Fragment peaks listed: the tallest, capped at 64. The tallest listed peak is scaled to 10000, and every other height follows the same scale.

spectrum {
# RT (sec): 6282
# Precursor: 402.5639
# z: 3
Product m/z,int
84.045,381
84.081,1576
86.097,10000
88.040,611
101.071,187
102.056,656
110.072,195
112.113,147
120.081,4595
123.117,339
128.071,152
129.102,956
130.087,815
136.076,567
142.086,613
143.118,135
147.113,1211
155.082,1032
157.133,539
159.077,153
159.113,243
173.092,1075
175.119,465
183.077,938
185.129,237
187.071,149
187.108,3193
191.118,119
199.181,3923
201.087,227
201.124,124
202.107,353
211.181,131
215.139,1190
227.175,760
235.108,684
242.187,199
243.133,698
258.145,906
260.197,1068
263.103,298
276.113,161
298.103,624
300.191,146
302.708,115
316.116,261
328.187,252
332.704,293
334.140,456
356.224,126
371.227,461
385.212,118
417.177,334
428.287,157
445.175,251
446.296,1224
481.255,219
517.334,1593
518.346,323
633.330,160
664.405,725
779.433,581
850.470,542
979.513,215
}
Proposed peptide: LIEADFAK[Carboxymethyl]LK [0.75]
Precursor neutral mass: 1204.670 Da
Labelled peaks:
- 84.045: imm E-H2O
- 84.081: imm K-NH3
- 86.097: imm L/I
- 88.040: imm D
- 102.056: imm E
- 120.081: imm F
- 129.102: y1-H2O
- 130.087: y1-NH3
- 147.113: y1
- 159.077: int(AD-CO)
- 173.092: int(EA-CO)
- 183.077: int(EA-H2O)
- 187.071: int(AD)
- 199.181: a2
- 201.087: int(EA)
- 215.139: y3-NH3(2+)
- 227.175: b2
- 235.108: int(DF-CO)
- 242.187: y2-H2O
- 243.133: int(IE)
- 258.145: int(AK[Carboxymethyl])
- 260.197: y2
- 263.103: int(DF)
- 298.103: int(EAD-H2O)
- 300.191: int(K[Carboxymethyl]L)
- 316.116: int(EAD)
- 332.704: y5(2+)
- 334.140: int(ADF)
- 356.224: b3
- 371.227: int(AK[Carboxymethyl]L)
- 428.287: y3-H2O
- 446.296: y3
- 481.255: y8-H2O(2+)
- 517.334: y4
- 664.405: y5
- 779.433: y6
- 850.470: y7
- 979.513: y8

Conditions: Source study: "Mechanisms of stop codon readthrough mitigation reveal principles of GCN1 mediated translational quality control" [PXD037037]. Organisms in this study: Caenorhabditis elegans and Homo sapiens. The enzyme used for digestion was trypsin. The instrument in this experiment was Q Exactive HF; ions were fragmented by HCD.